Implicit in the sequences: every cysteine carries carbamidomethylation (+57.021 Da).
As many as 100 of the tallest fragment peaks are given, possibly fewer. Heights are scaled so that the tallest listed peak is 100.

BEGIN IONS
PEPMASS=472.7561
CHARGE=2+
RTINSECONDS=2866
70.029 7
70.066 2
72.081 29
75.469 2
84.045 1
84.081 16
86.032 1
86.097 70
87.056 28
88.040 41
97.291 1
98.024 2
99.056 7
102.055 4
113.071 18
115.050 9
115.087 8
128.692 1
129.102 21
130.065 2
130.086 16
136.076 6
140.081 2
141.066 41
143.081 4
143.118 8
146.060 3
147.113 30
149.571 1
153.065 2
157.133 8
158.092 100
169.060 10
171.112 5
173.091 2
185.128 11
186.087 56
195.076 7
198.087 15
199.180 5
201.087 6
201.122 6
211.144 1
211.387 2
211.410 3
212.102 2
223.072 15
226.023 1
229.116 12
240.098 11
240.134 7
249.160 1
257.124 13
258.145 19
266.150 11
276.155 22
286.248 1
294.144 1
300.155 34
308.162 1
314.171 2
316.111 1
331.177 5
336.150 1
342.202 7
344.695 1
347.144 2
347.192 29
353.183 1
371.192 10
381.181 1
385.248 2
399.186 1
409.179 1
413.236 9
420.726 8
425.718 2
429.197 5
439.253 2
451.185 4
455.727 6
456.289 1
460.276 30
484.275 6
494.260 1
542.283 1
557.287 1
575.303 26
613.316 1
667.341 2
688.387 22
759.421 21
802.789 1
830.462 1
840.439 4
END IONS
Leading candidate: NAADLIAEK (likely); or NAALDIAEK (unlikely)
The peaks leave doubt about the order of one residue pair.
Labelled peaks for the first candidate:
- immonium E-18, 84.045
- immonium K-17, 84.081
- immonium L/I, 86.097
- a1, 87.056
- immonium D, 88.040
- immonium E, 102.055
- internal-AA-28, 115.087
- y1-18, 129.102
- y1-17, 130.086
- internal-AA, 143.081
- y1, 147.113
- internal-IA-28, 157.133
- a2, 158.092
- b2-17, 169.060
- internal-AE-28, 173.091
- internal-IA, 185.128
- b2, 186.087
- internal-AE, 201.087
- internal-DL-28, 201.122
- internal-DL, 229.116
- b3-17, 240.098
- b3, 257.124
- y2-18, 258.145
- y2, 276.155
- internal-ADL, 300.155
- internal-IAE, 314.171
- internal-DLI, 342.202
- y6(2+), 344.695
- y3, 347.192
- internal-AADL, 371.192
- internal-ADLI, 413.236
- y4, 460.276
- y6, 688.387
- y7, 759.421
- y8, 830.462

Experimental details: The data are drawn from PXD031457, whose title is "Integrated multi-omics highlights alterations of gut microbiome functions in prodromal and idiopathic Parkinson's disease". Experimental condition: organism: human gut metagenome; material: feces; clinical group: idiopathic REM sleep behaviour disorder. Proteolytic enzyme: trypsin. Spectrometer: Q Exactive HF.